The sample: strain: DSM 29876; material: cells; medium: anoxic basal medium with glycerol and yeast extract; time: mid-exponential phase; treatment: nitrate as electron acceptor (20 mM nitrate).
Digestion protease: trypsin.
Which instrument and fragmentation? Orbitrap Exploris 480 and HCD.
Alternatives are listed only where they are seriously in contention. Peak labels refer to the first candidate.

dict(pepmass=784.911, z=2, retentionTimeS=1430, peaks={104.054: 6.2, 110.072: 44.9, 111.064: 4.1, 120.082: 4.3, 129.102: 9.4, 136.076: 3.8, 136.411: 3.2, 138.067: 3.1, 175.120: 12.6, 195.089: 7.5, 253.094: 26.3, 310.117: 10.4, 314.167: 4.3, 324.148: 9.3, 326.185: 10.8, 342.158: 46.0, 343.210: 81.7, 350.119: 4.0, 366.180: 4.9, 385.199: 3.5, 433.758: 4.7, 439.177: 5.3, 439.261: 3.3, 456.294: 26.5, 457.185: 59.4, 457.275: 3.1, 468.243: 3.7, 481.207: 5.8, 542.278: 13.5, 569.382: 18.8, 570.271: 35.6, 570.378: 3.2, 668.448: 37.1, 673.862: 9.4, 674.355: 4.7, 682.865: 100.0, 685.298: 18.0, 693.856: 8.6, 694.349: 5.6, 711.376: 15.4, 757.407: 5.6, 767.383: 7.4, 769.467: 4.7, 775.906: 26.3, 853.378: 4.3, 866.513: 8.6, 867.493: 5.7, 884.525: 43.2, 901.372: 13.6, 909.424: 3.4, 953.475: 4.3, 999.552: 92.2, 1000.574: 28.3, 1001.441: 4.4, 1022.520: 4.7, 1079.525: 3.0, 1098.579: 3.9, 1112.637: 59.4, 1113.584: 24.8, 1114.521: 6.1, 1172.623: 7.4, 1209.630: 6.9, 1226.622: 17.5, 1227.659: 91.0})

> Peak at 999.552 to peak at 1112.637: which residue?
The distance between the peaks is 113.085, which fits the residue mass of leucine or isoleucine (L/I), 113.084.

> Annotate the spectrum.
110.072,immonium H
120.082,immonium F
175.120,y1
195.089,int GH
253.094,int HD
310.117,int GHD
314.167,a3
324.148,b3-18
326.185,y3-17
342.158,b3
343.210,y3
366.180,int HDI
433.758,y8-18^2
439.177,b4-18
456.294,y4
457.185,b4
481.207,int HDID
542.278,a5
569.382,y5
570.271,b5
668.448,y6
673.862,y12-18^2
674.355,y12-17^2
682.865,y12^2
685.298,b6
711.376,y13^2
775.906,precursor-18^2
866.513,y8-18
867.493,y8-17
884.525,y8
901.372,b8
999.552,y9
1112.637,y10
1226.622,b11
1227.659,y11

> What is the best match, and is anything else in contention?
1. FGHDIDTDVIIPAR, probability 99%

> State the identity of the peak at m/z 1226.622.
At m/z 1226.622 the ion is b11, which denotes the first 11 residues (FGHDIDTDVII), charge 1+.

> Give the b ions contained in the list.
b3, b4, b5, b6, b8 and b11.

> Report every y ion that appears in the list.
y1, y3, y4, y5, y6, y8, y9, y10, y11, y12 and y13.